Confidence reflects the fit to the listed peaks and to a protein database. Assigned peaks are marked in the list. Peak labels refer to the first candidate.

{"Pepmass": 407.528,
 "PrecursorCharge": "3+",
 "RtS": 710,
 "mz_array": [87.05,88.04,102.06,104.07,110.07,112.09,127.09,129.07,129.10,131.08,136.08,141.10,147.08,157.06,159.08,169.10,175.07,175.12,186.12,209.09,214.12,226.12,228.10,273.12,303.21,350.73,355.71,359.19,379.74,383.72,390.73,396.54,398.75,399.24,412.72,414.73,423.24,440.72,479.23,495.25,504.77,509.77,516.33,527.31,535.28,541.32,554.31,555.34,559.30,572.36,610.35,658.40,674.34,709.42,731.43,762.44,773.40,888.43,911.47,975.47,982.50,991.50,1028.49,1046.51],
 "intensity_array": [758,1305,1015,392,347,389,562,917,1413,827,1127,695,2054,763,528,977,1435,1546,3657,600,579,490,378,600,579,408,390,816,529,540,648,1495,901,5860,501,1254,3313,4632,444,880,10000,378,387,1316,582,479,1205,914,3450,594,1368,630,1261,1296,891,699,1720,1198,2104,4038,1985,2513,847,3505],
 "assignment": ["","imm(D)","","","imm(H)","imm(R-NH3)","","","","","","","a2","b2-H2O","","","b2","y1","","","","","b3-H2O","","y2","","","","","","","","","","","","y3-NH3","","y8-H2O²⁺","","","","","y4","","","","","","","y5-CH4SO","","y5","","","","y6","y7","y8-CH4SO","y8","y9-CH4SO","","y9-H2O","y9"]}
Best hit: SSASDVM[+15.9949]SHKR
Probability: 99%
Not ruled out: none found
Modified residues: oxidation on M7
Chemical formula: C47H81N17O19S
Calculated mass: 1219.5615 Da
Backbone bonds with an ion: 8 of 10
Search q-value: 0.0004
From protein: Rab11 family-interacting protein 1 (RAB11FIP1, Q6WKZ4)
Location: 267-277
Taxon: Homo sapiens
Stretches of unproven order: S8-H9

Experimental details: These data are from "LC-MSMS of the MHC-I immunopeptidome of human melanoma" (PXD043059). The sample material stems from Homo sapiens. The experiment did not involve protease digestion of the sample. Acquisition instrument: orbitrap.